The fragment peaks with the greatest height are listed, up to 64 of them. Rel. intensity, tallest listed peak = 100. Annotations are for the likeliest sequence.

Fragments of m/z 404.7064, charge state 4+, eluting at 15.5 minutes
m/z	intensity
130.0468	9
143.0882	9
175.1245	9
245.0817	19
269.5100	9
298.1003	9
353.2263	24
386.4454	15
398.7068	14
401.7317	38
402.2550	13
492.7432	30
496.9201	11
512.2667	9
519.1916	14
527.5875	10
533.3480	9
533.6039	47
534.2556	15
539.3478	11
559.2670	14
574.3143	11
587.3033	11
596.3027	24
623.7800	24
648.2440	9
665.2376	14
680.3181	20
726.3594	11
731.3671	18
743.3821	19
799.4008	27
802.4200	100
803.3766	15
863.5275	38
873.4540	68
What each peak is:
402.2550	y3 +ARR
731.3671	y6 +AEE
802.4200	y7 +A
873.4540	y8 +A
559.2670	y10++ +DE
623.7800	y11++ +E
680.3181	y12++ +I
492.7432	y9-H2O++
596.3027	b5-H2O
534.2556	b10-H2O++
Likeliest peptide: QKIEDEAAAEEARR
P(correct): 0.99
PTMs: none
Mass error: +0.2 ppm
Share of listed intensity explained: 44%
Protein match: Uncharacterized protein (T265_16139, A0A074YUD1)
Protein positions: 16-29
Observed mass: 1614.796 Da
Residues the ladder does not order: Q1-K2, D5-E6, A9-E11, A12-R14

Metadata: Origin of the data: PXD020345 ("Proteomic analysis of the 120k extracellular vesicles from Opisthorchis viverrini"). In terms of species, the sample is from Opisthorchis viverrini. The sample: material: 120k extracellular vesicles from adult worm excretory/secretory products; medium: RPMI 1640 with 1% glucose; extract: surface peptides (trypsin shaving). The digest was prepared with trypsin. These spectra were measured on TripleTOF 6600.